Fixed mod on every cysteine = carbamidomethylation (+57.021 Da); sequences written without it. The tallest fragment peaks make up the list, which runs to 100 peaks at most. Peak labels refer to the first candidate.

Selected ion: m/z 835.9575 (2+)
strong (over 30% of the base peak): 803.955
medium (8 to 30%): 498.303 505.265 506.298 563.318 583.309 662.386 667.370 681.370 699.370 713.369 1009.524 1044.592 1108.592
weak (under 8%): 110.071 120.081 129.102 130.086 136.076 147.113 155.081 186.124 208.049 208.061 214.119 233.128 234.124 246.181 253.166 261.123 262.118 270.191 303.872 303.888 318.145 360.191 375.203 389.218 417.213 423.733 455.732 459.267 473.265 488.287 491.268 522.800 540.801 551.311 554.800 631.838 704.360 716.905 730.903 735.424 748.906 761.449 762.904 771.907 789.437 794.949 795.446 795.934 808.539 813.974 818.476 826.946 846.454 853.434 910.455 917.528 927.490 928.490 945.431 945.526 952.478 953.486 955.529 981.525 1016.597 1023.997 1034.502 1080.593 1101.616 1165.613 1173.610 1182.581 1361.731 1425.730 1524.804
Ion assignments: 147.11 = y1 +K; 246.18 = y2 +V; 506.30 = y4 +PY; 563.32 = y5 +G; 662.39 = y6 +V; 761.45 = y7 +V; 818.48 = y8 +G; 955.53 = y9 +H; 1173.61 = y11 +AM[+15.9949]; 270.19 = b2 +IR; 498.30 = b4 +ID; 853.43 = b7 +AM[+15.9949]H; 910.46 = b8 +G; 455.73 = b8^2; 1009.52 = b9 +V; 505.27 = b9^2; 1108.59 = b10 +V; 554.80 = b10^2; 1165.61 = b11 +G; 583.31 = b11^2; 631.84 = b12^2 +P; 1425.73 = b13 +Y; 713.37 = b13^2; 1524.80 = b14 +V; 762.90 = b14^2; 129.10 = y1-H2O; 130.09 = y1-NH3; 488.29 = y4-H2O; 253.17 = b2-NH3; 789.44 = b7-CH4SO; 846.45 = b8-CH4SO; 945.53 = b9-CH4SO; 1044.59 = b10-CH4SO; 1101.62 = b11-CH4SO; 1361.73 = b13-CH4SO; 704.36 = b13-H2O^2; 981.53 = a9; 1080.59 = a10; 803.96 = precursor-CH4SO^2; 826.95 = precursor-H2O^2; 155.08 = internal GP; 233.13 = internal PY-CO; 261.12 = internal PY; 318.15 = internal GPY; 360.19 = internal PYV; 417.21 = internal VGPY; 110.07 = Imm-H; 136.08 = Imm-Y
Best candidate: IRIDAM[+15.9949]HGVVGPYVK
Confidence: very strong
PTMs: oxidation on M6 | Molecular formula: C75H123N21O20S | Organism: Homo sapiens | Measured neutral mass: 1669.900 Da | Stretches of unproven order: I1-R2, I3-D4, A5-M6

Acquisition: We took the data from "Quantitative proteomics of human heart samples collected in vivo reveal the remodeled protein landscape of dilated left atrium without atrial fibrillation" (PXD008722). The biological material was derived from Homo sapiens. The sample: material: right atrium biopsy; clinical group: mitral valve regurgitation; fraction: 5. Protein digestion was performed with trypsin. MS2 spectra: HCD, acquired on Q Exactive.